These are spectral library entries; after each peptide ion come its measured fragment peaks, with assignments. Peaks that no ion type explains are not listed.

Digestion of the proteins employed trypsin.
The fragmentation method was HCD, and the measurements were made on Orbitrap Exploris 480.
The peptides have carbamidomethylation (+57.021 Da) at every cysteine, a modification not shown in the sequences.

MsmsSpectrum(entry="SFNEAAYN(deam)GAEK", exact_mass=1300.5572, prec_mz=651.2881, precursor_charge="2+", masses=np.array([102.055,120.081,129.102,130.087,136.076,147.113,207.113,235.108,244.093,258.147,276.158,315.129,349.151,386.165,404.214,450.201,478.192,519.241,682.305,735.328,753.342,824.379,953.420,1050.433,1067.464]), heights=np.array([7,16,17,9,4,24,100,30,30,4,5,14,12,4,27,4,10,33,48,7,67,72,23,9,43]), ion=["immonium E","immonium F","y1-H2O","y1-NH3","immonium Y","y1","a2","b2","N(deam)GA internal","y2-H2O","y2","NEA internal","b3","NEAA internal","y4","a4","b4","y5","y6","y7-H2O","y7","y8","y9","y10-NH3","y10"])
Certainty: confident, 99%

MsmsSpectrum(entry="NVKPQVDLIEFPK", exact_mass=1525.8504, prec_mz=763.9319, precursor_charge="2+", masses=np.array([101.071,120.081,129.102,130.086,147.113,186.123,214.118,217.134,226.119,226.154,228.170,229.119,244.165,245.129,325.186,342.213,391.233,440.215,520.277,553.301,593.330,633.361,657.377,666.384,706.903,746.449,755.422,781.415,861.469,894.501,960.539,1007.575,1070.590,1088.592,1136.629,1167.631,1185.651,1283.697,1313.745]), heights=np.array([2,10,100,1,5,38,20,1,3,5,4,1,29,1,7,4,8,3,5,4,4,2,20,5,1,4,5,2,4,3,4,2,5,4,6,1,92,7,7]), ion=["immonium Q","immonium F","y1-H2O","y1-NH3","y1","a2","b2","FP-CO internal","PQ internal","y2-H2O","VK internal","DL internal","y2","FP internal","b3-NH3","b3","y3","PQVD internal","y4","PQVDL internal","y10^2","y5","y11^2","b6","y12^2","y6","precursor-NH3^2","b7","y7","b8","y8","b9","y9-H2O","y9","b10","y10-H2O","y10","b11","y11"])
Certainty: confident, 99%

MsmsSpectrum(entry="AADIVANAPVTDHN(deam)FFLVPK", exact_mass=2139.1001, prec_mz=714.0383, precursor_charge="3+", masses=np.array([115.086,120.081,129.102,130.086,143.081,147.112,226.155,244.165,258.107,268.166,285.155,371.192,442.266,470.256,513.299,523.289,541.301,586.357,707.878,743.398,835.930,865.467,1414.754]), heights=np.array([22,33,24,9,24,26,11,100,78,8,8,28,8,17,11,24,22,22,22,8,22,9,17]), ion=["a2","immonium F","y1-H2O","y1-NH3","b2","y1","y2-H2O","y2","b3","APV internal","VAN internal","b4","a5","b5","a6","b6-H2O","b6","y5-NH3","y12^2","y13^2","y15^2","y7","y12"])
Certainty: fairly confident, 90%